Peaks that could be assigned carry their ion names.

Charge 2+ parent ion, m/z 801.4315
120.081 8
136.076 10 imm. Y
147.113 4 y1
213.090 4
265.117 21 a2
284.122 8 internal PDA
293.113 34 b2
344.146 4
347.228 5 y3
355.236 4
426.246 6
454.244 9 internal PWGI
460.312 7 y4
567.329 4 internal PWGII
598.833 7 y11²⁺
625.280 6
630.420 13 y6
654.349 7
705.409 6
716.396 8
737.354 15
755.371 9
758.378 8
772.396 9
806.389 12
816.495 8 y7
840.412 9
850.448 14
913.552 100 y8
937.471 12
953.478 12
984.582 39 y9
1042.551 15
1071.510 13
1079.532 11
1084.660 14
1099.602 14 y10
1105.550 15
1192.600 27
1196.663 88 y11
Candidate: YELPDAPWGIISIK (almost certain)
Precursor mass error: -1.0 ppm | Matched intensity: 60% | Bond coverage: 10 of 13 | Source protein: Flagellar associated protein (PPAR00522_LOCUS17436, A0A7S0YN34) | Protein positions: 174-187 | Neutral mass: 1600.848 Da | Order not shown by the fragments: Y1-E2, G9-I10, S12-I13

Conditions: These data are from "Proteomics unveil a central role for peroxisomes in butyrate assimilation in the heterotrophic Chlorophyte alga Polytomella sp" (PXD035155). Sample source (organism): Polytomella sp. SAG 198.80. Recorded for this sample: strain: SAG 198.80; material: cells; medium: HBP medium with butyrate (1 gC/L); time: exponential growth phase. The proteins were cleaved with trypsin. Measured on Q Exactive HF.